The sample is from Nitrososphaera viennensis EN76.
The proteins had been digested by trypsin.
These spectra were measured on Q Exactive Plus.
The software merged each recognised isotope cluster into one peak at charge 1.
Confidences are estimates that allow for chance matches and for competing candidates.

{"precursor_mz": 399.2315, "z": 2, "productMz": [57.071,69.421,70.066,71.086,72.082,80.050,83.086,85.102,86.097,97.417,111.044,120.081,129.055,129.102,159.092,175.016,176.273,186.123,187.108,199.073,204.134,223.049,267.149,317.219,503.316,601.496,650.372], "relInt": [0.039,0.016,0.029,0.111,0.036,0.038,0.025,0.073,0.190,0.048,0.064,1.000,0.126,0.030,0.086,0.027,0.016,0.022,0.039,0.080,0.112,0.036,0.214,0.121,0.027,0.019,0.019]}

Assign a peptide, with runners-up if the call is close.
FFSVIGK
P(correct): 95%

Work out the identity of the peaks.
72.082 = immonium V | 86.097 = immonium L/I | 120.081 = immonium F | 129.102 = y1-H2O | 186.123 = y2-H2O | 187.108 = y2-NH3 | 204.134 = y2 | 267.149 = a2 | 317.219 = y3 | 503.316 = y5